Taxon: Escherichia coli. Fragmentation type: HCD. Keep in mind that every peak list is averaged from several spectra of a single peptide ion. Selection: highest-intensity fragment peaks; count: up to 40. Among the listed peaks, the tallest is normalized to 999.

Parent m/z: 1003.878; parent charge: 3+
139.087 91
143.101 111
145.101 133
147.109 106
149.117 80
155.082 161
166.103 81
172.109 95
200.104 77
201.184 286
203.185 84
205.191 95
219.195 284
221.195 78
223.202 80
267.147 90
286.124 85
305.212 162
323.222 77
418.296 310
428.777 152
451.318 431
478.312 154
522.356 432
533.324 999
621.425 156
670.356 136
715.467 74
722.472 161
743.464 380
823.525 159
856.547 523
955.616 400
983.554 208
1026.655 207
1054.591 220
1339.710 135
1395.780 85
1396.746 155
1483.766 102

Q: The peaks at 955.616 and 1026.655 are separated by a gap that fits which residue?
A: A difference of 71.039 is observed; it matches alanine (A), residue mass 71.037.

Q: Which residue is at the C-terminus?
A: K = lysine.

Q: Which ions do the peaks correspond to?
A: 451.32 = y1 +K[iTRAQ8plex]; 522.36 = y2 +A; 621.43 = y3 +V; 722.47 = y4 +T; 823.53 = y5 +T; 983.55 = y6 +C[Carbamidomethyl]; 1054.59 = y7 +A; 1339.71 = y10 +PGM; 670.36 = y10(2+); 1396.75 = y11 +G; 1483.77 = y12 +S; 418.30 = b1 +[iTRAQ8plex]-I; 533.32 = b2 +D; 743.46 = b4 +PI; 856.55 = b5 +I; 955.62 = b6 +V; 1026.66 = b7 +A; 1395.78 = b11-H2O; 715.47 = a4; 155.08 = int(GP); 172.11 = int(AQ-CO); 200.10 = int(AQ); 286.12 = int(PGM); 305.21 = whole tag

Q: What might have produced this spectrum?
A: [iTRAQ8plex]-IDPIIVAQDGSLSGPGMAC[Carbamidomethyl]TTVAK[iTRAQ8plex]
Probability: 99%

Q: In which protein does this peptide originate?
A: Endolytic peptidoglycan transglycosylase RlpA (rlpA, P10100), residues 166 to 189.

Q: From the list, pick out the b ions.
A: b1, b2, b4, b5, b6 and b7.

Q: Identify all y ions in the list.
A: y1, y2, y3, y4, y5, y6, y7, y10, y11 and y12.